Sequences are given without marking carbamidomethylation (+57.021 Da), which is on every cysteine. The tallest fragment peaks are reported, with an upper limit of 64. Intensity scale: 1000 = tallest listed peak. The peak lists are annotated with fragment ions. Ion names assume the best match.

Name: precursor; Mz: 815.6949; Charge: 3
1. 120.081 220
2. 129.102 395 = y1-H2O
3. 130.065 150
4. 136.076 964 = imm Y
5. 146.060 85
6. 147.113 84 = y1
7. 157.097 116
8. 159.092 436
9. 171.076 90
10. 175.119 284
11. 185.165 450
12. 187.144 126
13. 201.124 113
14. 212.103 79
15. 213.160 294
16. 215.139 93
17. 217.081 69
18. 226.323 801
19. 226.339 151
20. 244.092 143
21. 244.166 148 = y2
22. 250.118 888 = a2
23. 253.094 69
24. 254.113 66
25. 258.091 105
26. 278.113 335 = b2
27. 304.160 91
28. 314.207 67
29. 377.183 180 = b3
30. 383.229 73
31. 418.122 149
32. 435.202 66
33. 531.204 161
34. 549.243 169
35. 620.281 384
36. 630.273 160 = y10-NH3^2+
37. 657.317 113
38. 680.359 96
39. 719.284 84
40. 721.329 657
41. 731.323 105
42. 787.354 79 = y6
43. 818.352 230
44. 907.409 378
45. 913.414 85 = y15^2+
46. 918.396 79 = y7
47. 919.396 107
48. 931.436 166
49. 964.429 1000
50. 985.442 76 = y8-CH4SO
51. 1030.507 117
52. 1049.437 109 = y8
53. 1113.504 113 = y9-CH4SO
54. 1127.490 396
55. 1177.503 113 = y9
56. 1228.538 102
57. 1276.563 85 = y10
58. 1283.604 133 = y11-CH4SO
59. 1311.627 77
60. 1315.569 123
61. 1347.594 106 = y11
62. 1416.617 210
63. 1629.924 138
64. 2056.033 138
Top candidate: NYVDQYSEVAVQMMMHM[+15.9949]QPK
Chance of being right: 60%
Could also be: NYVDQYSEVAVQMMM[+15.9949]HMQPK, 35%
Source protein: Prosaposin (Psap, P10960)
Protein positions: 242-261
Protein's organism: Rattus norvegicus
Measured neutral mass: 2444.063 Da
Likely also present: LVTSPCCIVTSTYGWTANMER, charge 3, m/z 816.05; its peaks: y1 = 175.119 | b2 = 213.160 | y2 = 304.160 | b3 = 314.207 | y3 = 435.202 | y4 = 549.243 | y5 = 620.281 | y6 = 721.329 | b7 = 818.352 | y7 = 907.409 | b8 = 931.436 | y8 = 964.429 | b9 = 1030.507 | y9 = 1127.490 | y10 = 1228.538 | y11 = 1315.569 | y12 = 1416.617

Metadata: Species sampled: Rattus norvegicus. Conditions of this sample: strain: Brown Norway; material: visual cortex; treatment: orchiectomy. Protease for the digest: trypsin. MS/MS acquired on Orbitrap Exploris 480.